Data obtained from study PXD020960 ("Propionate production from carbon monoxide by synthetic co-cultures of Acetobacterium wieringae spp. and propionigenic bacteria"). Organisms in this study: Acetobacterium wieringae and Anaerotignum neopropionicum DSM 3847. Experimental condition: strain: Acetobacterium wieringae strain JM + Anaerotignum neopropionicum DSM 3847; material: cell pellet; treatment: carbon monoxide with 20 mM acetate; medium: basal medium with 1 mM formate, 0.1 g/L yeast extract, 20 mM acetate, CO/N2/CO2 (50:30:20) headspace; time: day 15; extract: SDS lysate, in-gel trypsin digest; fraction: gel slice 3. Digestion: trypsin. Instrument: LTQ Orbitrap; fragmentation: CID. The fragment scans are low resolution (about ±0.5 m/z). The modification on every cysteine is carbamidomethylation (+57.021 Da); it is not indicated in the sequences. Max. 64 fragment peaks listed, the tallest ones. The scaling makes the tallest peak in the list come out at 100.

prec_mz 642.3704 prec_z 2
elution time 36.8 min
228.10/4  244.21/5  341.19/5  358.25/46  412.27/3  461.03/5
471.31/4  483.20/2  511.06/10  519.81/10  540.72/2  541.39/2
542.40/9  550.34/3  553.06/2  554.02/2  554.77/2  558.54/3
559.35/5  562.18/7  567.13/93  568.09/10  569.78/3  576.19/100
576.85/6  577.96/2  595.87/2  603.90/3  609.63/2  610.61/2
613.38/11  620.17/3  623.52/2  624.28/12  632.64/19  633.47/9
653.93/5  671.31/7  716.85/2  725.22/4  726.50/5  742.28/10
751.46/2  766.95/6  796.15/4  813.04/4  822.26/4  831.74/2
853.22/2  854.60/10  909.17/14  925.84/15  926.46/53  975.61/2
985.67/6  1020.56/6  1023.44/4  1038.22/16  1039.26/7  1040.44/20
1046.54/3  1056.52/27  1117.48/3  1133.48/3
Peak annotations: y2 244.21; y3 358.25; y4 471.31; y5 542.40; y6 613.38; y7 726.50; y8 854.60; y9 985.67; y10 1056.52; b2 228.10; b6 671.31; b7 742.28; b9 926.46; b10 1040.44; y3-NH3 341.19; b4-H2O 412.27; b10-NH3 1023.44
Peptide candidates:
  NIAMQIAALNPK, probability 90%
Molecular formula: C56H98N16O16S; Calculated mass: 1282.7067 Da; Matched intensity: 35%; Bond coverage: 9 of 11; Protein's organism: Anaerotignum neopropionicum; Neutral mass: 1282.726 Da; Order not fixed by the main ion series: N1-I2, P11-K12